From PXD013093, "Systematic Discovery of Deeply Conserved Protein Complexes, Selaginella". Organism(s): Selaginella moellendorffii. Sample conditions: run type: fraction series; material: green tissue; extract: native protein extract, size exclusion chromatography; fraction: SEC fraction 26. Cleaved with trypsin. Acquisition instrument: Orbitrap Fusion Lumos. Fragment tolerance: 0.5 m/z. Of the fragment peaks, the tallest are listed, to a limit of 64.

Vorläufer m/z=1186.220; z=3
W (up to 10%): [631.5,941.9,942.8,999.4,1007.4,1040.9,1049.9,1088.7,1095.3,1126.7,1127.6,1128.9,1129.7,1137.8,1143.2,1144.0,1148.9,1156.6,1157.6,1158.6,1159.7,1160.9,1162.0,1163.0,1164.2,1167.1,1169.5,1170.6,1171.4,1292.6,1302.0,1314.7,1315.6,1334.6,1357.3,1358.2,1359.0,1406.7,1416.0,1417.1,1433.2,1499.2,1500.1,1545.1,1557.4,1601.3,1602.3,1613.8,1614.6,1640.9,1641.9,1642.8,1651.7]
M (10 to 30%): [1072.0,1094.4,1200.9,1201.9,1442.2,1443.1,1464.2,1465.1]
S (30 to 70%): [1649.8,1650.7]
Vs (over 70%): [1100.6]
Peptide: MKPGFNPASGGRPEFYFEEGGTPEEVDWIGQK
Probability: 0.90
Modifications: none
Molecular formula: C161H230N40O50S
Monoisotopic mass: 3555.6405 Da
Share of listed intensity explained: 13%
Bonds covered: 6 of 31
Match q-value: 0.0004
Order not shown by the fragments: M1-F17, T22-D27, W28-K32
Peak annotations: 631.5 (y5), 942.8 (b17²⁺), 1007.4 (b18²⁺), 1128.9 (b21²⁺), 1200.9 (y10 or b12), 1302.0 (y11), 1359.0 (y12), 1416.0 (y13), 1417.1 (y13+i), 1545.1 (y14)